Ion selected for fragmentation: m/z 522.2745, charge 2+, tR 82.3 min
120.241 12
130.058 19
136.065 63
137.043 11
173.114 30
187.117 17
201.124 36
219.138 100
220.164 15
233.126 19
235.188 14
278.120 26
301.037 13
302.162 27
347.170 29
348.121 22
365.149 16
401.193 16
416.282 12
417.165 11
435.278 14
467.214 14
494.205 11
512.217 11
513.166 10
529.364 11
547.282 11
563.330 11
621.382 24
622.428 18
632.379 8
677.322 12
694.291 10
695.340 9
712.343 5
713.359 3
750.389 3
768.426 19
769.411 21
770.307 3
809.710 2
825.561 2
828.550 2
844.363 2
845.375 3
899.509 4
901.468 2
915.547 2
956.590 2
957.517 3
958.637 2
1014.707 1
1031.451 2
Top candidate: YNSFISLTV (0.99)
Formula: C49H74N10O15 | Monoisotopic mass: 1042.5335 Da | Mass error: +0.9 ppm | Bonds covered: 5 of 8 | Measured neutral mass: 1042.534 Da | Residues whose order the peaks leave open: Y1-N2, I5-S6, T8-V9
Annotated peaks:
y2-H2O: 201.12
y2: 219.14
b2: 278.12
b3-NH3: 348.12
b3: 365.15
b4-H2O: 494.21
b4: 512.22
b6: 712.34

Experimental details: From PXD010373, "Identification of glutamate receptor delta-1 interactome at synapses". The sample was sourced from Mus musculus. Sample conditions: strain: Swiss; material: brain synaptic membrane fraction; time: postnatal day 15; extract: immunoprecipitation, on-bead tryptic digest. The protease here was trypsin. Data were collected with HCD fragmentation on Orbitrap Fusion Lumos.